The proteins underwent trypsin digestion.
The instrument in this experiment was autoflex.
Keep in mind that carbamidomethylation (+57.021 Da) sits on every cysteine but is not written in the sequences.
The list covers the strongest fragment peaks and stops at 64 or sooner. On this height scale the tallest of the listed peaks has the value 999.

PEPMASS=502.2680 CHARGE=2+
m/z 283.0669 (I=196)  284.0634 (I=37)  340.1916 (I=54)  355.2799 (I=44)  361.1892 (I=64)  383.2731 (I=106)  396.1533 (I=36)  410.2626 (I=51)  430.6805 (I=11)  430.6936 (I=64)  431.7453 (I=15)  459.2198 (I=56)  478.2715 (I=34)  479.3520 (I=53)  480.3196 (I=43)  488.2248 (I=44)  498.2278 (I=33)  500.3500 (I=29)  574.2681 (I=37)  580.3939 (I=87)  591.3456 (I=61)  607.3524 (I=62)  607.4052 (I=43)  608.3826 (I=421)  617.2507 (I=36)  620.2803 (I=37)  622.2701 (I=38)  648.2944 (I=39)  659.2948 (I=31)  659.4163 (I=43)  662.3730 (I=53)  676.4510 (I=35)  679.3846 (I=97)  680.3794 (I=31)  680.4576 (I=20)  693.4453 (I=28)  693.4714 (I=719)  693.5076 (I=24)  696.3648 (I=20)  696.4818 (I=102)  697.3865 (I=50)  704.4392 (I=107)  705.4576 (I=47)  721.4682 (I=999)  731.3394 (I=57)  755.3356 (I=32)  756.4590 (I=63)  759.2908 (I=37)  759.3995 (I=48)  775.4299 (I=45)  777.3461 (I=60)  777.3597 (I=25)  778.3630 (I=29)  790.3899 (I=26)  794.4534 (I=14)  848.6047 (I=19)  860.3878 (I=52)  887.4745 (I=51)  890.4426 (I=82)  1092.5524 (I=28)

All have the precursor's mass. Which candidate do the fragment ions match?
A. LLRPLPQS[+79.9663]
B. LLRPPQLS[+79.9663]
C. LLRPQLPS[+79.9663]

C

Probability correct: 99%
Ions assigned:
y2+: 283.0669
y6-H3PO4++: 340.1916
a3+: 355.2799
b3+: 383.2731
y3+: 396.1533
b5+: 608.3826
y6-H3PO4+: 679.3846
a6+: 693.4714
b6-NH3+: 704.4392
b6+: 721.4682
y6+: 777.3597
y7+: 890.4426